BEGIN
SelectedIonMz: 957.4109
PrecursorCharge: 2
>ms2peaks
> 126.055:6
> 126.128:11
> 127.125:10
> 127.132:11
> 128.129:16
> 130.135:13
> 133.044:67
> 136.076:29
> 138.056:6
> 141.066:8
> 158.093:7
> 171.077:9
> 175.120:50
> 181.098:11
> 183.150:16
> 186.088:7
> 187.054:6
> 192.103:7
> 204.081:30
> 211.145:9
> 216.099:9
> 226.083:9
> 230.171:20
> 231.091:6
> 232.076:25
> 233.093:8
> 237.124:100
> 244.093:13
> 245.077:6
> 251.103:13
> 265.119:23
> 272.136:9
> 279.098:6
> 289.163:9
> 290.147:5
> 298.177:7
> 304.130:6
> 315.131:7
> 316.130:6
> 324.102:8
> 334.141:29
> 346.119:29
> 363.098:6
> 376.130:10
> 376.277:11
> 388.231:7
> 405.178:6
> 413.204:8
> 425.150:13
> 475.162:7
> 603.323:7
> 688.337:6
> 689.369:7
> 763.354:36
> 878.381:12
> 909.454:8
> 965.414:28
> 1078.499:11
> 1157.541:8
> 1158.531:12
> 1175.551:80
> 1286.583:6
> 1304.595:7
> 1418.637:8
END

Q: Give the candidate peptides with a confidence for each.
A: TYC[Carbamidomethyl]ANEPLSN[Deamidated]C[Carbamidomethyl]SQVNR
Estimated confidence: 99%
Could also be: none close

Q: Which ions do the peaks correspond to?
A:
133.044 → imm(C(cam))
136.076 → imm(Y)
158.093 → y1-NH3
175.120 → y1
183.150 → internal-PL-CO
186.088 → internal-AN
204.081 → internal-C[Carbamidomethyl]A-CO
211.145 → internal-PL
216.099 → internal-SQ
226.083 → internal-NE-H2O
232.076 → internal-C[Carbamidomethyl]A
237.124 → a2
244.093 → internal-NE
265.119 → b2
272.136 → y2-NH3
289.163 → y2
298.177 → internal-PLS
315.131 → internal-ANE
324.102 → internal-YC[Carbamidomethyl]
346.119 → internal-C[Carbamidomethyl]AN
363.098 → internal-SN[Deamidated]C[Carbamidomethyl]
376.130 → internal-C[Carbamidomethyl]SQ
388.231 → y3
413.204 → internal-PLSN[Deamidated]
425.150 → b3
475.162 → internal-C[Carbamidomethyl]ANE
603.323 → y5
763.354 → y6
878.381 → y7
965.414 → y8
1078.499 → y9
1157.541 → y10-H2O
1158.531 → y10-NH3
1175.551 → y10
1286.583 → y11-H2O
1304.595 → y11
1418.637 → y12